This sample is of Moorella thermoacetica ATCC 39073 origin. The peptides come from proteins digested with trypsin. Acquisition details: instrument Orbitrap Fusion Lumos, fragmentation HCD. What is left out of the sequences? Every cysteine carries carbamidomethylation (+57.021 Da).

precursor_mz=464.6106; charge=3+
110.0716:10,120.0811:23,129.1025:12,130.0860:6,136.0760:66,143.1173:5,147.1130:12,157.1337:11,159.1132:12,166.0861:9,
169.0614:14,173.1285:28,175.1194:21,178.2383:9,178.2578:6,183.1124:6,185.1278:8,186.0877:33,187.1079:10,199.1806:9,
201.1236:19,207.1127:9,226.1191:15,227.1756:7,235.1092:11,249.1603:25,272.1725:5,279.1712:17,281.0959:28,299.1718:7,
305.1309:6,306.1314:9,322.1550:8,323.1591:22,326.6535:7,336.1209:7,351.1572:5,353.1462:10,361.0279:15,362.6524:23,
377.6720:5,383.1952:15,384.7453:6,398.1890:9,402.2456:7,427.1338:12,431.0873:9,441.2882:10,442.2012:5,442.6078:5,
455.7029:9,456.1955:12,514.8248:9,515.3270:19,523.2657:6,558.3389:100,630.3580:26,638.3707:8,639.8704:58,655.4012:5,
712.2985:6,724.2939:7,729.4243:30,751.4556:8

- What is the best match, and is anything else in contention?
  {"IYSFLLQVRPR": "confident, 99%"}

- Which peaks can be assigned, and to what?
  120.0811 [F immonium], 136.0760 [Y immonium], 175.1194 [y_1], 249.1603 [a_2], 272.1725 [y_2], 384.7453 [y_6++], 441.2882 [y_7++], 514.8248 [y_8++], 558.3389 [y_9++], 638.3707 [y_5-NH3], 639.8704 [y_10++], 655.4012 [y_5], 751.4556 [y_6-NH3]